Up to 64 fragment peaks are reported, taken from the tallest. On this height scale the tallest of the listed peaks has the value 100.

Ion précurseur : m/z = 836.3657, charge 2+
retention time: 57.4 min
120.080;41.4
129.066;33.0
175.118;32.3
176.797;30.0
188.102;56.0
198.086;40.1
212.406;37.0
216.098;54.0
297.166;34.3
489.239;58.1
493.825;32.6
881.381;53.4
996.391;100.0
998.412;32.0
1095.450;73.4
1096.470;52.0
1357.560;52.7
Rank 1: NTVDFVDNYDANER
Confidence: 99%
Next best: none in contention
Formula: C70H102N20O28
Calculated monoisotopic mass: 1670.7172 Da
Precursor error: -0.2 ppm
Explained intensity: 69%
Bond coverage: 7 of 13
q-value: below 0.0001
Source protein: DNA gyrase subunit A (gyrA, P72524)
Residues: 139-152
Taxon: Streptococcus pneumoniae
Observed mass: 1670.717 Da
Fragment annotation:
* 175.118 = y1+
* 489.239 = y4+
* 881.381 = y7+
* 996.391 = y8+
* 1095.450 = y9+
* 1357.560 = y11+
* 216.098 = b2+
* 198.086 = b2-H2O+
* 188.102 = a2+
* 120.080 = imm F

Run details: Species in the dataset: Streptococcus pneumoniae TIGR4 and Streptococcus pneumoniae D39. Recorded for this sample: strain: D39; genotype: wild type; material: cell lysate; extract: size-exclusion fractions 4-5, >10 kDa, SDS-PAGE band. The peptides come from proteins digested with trypsin. What were the spectra measured on? Q Exactive HF.